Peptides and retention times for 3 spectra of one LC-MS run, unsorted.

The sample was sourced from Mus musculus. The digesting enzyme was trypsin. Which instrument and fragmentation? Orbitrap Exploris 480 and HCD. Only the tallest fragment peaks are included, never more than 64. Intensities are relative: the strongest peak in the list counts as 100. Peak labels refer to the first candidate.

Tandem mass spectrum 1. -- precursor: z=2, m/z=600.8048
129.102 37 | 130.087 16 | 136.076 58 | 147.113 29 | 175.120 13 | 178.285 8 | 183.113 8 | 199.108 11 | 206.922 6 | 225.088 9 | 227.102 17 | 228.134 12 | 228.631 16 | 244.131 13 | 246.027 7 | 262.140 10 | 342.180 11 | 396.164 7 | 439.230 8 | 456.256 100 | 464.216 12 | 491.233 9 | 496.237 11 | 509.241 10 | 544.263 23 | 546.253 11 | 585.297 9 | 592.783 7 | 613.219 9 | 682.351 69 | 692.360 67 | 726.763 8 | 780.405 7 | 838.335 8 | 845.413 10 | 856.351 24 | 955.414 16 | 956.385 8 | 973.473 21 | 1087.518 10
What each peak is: y1 (147.113); y2 (262.140); y4 (496.237); y6 (692.360); y9 (973.473); y10 (1087.518); y10^2 (544.263); b2 (228.134); b5 (509.241); y1-H2O (129.102); y1-NH3 (130.087); y2-H2O (244.131); b5-H2O (491.233); int(NGSH) (396.164); int(PVSFD) (546.253)
Rank 1: LNGSHPVSFDK
How sure: confident
Eluted at 70.8 min

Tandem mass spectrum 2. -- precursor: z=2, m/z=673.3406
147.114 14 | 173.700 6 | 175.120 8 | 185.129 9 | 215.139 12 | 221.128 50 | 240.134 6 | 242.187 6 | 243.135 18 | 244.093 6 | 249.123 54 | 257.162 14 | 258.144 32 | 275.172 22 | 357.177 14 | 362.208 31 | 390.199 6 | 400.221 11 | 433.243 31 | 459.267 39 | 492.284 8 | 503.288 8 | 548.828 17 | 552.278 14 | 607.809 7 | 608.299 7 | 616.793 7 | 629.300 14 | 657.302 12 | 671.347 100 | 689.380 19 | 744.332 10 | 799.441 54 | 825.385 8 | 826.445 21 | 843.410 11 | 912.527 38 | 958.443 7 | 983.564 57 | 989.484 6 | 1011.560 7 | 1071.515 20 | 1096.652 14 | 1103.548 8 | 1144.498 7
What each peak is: y1 (147.114); y2 (275.172); y3 (390.199); y4 (503.288); y6 (689.380); y7 (826.445); y9 (1103.548); y9^2 (552.278); y10^2 (616.793); b2 (243.135); b3 (357.177); b5 (657.302); b6 (744.332); b7 (843.410); b9 (1071.515); y2-H2O (257.162); y2-NH3 (258.144); b7-H2O (825.385); a2 (215.139)
Rank 1: LENYHSVLDQK
How sure: confident
Eluted at 67.1 min

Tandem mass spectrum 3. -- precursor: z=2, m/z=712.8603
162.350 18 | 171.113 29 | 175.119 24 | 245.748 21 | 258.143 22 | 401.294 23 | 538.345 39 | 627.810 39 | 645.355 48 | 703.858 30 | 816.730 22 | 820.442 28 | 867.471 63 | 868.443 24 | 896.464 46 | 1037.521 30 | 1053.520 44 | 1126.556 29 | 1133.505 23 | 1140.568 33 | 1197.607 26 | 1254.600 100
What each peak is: y1 (175.119); y3 (401.294); y4 (538.345); y7 (867.471); y9 (1053.520); y10 (1140.568); y11 (1197.607); y12 (1254.600); y12^2 (627.810); b2 (171.113); precursor-H2O^2 (703.858)
Rank 1: AVGGSGEAEEHLIR
How sure: confident
Eluted at 48.2 min